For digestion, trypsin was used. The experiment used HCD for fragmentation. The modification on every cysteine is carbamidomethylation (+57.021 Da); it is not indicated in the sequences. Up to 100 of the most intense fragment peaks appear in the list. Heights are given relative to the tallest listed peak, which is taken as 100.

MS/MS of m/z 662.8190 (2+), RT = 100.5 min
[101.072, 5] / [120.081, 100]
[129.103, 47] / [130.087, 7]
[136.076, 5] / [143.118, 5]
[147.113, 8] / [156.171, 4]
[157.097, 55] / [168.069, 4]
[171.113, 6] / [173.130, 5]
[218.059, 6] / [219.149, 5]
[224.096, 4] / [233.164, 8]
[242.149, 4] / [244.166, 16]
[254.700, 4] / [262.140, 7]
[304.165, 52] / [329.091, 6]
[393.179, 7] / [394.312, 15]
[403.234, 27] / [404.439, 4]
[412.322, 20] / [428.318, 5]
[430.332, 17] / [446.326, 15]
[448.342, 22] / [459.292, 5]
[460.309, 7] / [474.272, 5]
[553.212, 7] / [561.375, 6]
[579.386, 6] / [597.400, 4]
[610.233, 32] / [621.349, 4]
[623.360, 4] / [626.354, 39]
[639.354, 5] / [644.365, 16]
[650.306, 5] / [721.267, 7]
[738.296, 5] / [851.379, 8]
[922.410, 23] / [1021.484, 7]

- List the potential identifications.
  - [Carbamyl]-LFVALQGCMDK	good, 90%

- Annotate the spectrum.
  {"y1": 147.11, "y2": 262.14, "y3": 393.18, "y4": 553.21, "y5": 610.23, "y6": 738.30, "y7": 851.38, "y8": 922.41, "y9": 1021.48, "b1": 157.10, "b2": 304.17, "b3": 403.23, "b4": 474.27, "y1-NH3": 130.09, "y6-NH3": 721.27, "a1": 129.10, "VA-CO internal": 143.12, "VA internal": 171.11, "GC internal": 218.06, "LQ internal": 242.15, "Q immonium": 101.07, "F immonium": 120.08}

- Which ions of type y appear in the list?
  y1, y2, y3, y4, y5, y6, y7, y8 and y9.

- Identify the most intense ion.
  Assignment for m/z 120.081: F immonium, i.e. the immonium ion of phenylalanine.